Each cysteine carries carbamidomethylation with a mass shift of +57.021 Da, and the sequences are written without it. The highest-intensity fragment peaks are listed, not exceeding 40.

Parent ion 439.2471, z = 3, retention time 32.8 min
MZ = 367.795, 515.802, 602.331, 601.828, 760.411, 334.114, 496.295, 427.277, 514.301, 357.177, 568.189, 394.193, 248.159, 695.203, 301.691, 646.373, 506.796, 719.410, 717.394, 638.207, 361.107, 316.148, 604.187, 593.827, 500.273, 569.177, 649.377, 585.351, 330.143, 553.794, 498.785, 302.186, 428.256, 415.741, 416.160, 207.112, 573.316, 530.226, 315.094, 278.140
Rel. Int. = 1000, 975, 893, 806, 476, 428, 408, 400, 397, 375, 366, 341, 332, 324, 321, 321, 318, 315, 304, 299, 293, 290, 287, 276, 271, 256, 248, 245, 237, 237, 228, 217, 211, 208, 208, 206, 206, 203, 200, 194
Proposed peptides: {"IGDLSLDASLRR": "secure, 99%"}
Formula: C55H98N18O19
Calculated mass: 1314.7256 Da
Error: -4.6 ppm
Share of listed intensity explained: 38%
Bond coverage: 6 of 11
Protein: TonB-dependent receptor SucA (CCNA_01194, A0A0H3C7C3)
Residues: 511-522
Protein's organism: Caulobacter vibrioides
Neutral mass: 1314.719 Da
Identified fragments:
301.69  y5^2
316.15  internal DLS
415.74  y7^2
427.28  y3-NH3
506.80  y9-H2O^2
514.30  y4-NH3
515.80  y9^2
573.32  y10^2
585.35  y5-NH3
601.83  y11^2
602.33  y11^2 M+1
717.39  y6

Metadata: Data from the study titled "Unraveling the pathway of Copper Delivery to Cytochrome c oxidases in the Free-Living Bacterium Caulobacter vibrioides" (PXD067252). Sample source (organism): Caulobacter vibrioides NA1000. The sample: strain: NA1000; material: whole cells. Peptides were produced with trypsin as the protease. The instrument was timsTOF Pro.